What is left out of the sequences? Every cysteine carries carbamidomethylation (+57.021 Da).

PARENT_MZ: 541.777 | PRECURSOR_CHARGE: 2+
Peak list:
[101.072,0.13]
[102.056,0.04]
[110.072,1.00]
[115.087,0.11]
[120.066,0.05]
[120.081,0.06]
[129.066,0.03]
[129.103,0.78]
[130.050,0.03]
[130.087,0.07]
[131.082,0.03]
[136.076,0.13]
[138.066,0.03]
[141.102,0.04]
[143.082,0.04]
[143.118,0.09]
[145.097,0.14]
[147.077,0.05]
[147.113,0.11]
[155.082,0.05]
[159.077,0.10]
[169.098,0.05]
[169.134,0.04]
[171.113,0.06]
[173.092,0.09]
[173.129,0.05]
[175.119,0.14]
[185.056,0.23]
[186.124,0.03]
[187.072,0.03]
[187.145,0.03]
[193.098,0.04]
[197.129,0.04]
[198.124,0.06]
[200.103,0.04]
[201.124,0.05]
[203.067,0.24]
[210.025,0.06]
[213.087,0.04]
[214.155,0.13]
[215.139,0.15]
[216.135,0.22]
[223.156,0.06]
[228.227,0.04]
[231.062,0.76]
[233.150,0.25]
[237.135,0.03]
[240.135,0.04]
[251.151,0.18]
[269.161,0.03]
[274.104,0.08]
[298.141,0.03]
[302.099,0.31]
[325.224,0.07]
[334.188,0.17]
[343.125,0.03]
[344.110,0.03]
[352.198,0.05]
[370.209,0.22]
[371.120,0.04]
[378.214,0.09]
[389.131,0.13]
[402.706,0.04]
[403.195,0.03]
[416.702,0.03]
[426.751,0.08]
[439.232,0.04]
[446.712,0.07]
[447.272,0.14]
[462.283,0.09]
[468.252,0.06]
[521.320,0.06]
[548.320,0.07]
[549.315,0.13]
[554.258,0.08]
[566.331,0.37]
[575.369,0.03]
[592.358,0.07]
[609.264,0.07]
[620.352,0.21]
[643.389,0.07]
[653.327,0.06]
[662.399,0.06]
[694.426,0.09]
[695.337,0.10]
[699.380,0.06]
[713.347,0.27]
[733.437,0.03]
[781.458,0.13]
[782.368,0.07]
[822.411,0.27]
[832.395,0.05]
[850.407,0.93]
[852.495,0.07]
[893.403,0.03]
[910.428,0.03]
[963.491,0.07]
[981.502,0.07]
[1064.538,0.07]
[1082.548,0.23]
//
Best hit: DDASKPVHLT - 0.99
Theoretical neutral mass: 1081.5404 Da
Intensity explained: 61%
Bonds covered: 7 of 9
From protein: Large ribosomal subunit protein uL3 (Rpl3, P27659)
Location: 35-44
Measured neutral mass: 1081.539 Da
Specificity: one end was not made by the enzyme
Order not fixed by the main ion series: P6-V7
Fragment matches: y1 (120.066), y2 (233.150), y3 (370.209), y5 (566.331), y6 (694.426), y7 (781.458), y8 (852.495), y8++ (426.751), b2 (231.062), b3 (302.099), b4 (389.131), b7 (713.347), b8 (850.407), b9 (963.491), y1-H2O (102.056), y2-H2O (215.139), y3-H2O (352.198), y5-H2O (548.320), b4-H2O (371.120), b7-H2O (695.337), b8-H2O (832.395), b8-H2O++ (416.702), a2 (203.067), a3 (274.104), a8 (822.411), p (1082.548), internal AS-CO (131.082), internal AS (159.077), internal PV-CO (169.134), internal DA (187.072), internal PV (197.129), internal SK-H2O (198.124), internal SK (216.135), internal HL-CO (223.156), internal VH (237.135), internal HL (251.151), internal KPV (325.224), internal PVH (334.188), internal PVHL (447.272), internal KPVH (462.283), imm. H (110.072)

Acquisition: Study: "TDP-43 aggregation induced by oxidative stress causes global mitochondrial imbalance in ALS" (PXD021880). The sample was prepared from Mus musculus. Proteins were digested with trypsin. Acquired on Q Exactive HF. Charge deconvolution was applied to those fragments whose charge was readable.